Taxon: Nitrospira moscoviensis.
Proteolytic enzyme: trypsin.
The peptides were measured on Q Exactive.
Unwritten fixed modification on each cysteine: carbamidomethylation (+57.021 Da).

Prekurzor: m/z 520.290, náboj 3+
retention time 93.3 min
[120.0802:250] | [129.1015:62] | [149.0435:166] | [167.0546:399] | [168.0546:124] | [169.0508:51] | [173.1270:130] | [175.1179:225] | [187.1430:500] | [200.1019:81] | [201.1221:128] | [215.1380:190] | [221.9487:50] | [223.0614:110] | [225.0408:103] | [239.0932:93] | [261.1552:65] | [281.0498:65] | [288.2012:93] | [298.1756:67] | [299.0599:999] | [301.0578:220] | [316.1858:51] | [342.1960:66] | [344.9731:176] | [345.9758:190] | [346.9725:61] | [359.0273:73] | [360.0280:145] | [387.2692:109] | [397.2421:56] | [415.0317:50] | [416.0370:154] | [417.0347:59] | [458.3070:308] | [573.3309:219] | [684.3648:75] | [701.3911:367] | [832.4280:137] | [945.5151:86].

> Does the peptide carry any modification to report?
None to report.

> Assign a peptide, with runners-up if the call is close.
TLTVAQLMQDAVIR
Assignment confidence: 99%

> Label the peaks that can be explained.
175.12 → y(1)
288.20 → y(2)
387.27 → y(3)
458.31 → y(4)
573.33 → y(5)
701.39 → y(6)
832.43 → y(7)
945.52 → y(8)
215.14 → b(2)
316.19 → b(3)
684.36 → y(6)-NH3
342.20 → y(6)-H2O++
298.18 → b(3)-H2O
397.24 → b(4)-H2O
187.14 → a(2)

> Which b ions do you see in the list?
b2 and b3.

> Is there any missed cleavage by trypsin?
No missed sites.

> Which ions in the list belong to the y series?
y1, y2, y3, y4, y5, y6, y7 and y8.